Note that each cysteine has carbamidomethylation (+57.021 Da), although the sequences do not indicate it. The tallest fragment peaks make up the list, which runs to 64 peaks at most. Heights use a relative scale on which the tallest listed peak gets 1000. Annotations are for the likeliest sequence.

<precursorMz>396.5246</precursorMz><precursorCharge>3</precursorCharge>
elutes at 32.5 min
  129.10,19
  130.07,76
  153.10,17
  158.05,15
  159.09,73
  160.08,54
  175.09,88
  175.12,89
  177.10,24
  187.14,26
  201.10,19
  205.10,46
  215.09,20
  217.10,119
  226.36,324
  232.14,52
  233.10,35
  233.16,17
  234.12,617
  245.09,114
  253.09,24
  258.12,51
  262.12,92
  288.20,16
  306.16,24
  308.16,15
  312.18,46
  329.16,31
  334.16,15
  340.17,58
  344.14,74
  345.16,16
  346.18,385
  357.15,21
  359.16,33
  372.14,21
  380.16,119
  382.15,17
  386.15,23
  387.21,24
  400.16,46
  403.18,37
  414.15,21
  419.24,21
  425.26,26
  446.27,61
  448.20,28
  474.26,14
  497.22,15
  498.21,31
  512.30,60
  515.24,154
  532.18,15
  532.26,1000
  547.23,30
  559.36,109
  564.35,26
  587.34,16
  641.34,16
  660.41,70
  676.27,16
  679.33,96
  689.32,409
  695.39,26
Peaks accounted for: 175.12 = y1 | 312.18 = y2 | 425.26 = y3 | 512.30 = y4 | 641.34 = y5 | 253.09 = b2 | 400.16 = b3 | 547.23 = b4 | 676.27 = b5 | 382.15 = b6^2+
Match: HDFFESLHR - 90%
Calculated mass: 1186.5520 Da
Bonds covered: 7 of 8
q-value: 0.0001
Protein: Intermembrane lipid transfer protein VPS13D (VPS13D, Q5THJ4)
Residues: 1473-1481
Taxon: Homo sapiens

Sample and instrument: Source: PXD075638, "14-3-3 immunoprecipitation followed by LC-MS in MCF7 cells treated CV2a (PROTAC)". The material is from Homo sapiens. Recorded for this sample: strain: MCF7; material: cells; extract: pan-14-3-3 immunoprecipitation. The protein sample was treated with trypsin for digestion. Measured on Orbitrap Exploris 480 (HCD).